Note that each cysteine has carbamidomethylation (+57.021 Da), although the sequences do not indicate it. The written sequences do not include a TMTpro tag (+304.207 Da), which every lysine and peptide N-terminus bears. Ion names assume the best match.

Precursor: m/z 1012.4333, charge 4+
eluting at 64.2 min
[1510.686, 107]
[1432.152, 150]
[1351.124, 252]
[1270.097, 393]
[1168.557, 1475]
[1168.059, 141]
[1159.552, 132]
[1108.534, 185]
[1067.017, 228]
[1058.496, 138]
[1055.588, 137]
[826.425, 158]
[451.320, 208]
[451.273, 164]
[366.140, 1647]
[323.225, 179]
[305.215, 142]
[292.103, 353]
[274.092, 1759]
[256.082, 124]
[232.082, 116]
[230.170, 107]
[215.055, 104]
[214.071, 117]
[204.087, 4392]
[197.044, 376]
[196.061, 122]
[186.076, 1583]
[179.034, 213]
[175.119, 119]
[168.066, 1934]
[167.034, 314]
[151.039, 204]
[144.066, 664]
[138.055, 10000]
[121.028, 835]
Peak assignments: nothing assigned
Putative peptide: no peptide assigned
Precursor neutral mass: 4045.704 Da

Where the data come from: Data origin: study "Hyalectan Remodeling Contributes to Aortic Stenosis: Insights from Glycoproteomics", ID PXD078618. The analysed material came from Homo sapiens. Sample conditions: material: aortic valve leaflet; extract: guanidine HCl extract, glycopeptide enriched (HILIC-Z); multiplexed groups: control valve, noncalcified and calcified regions of diseased valve, pooled reference. Proteins were cut into peptides with trypsin. Run on Orbitrap Ascend, fragmented with HCD.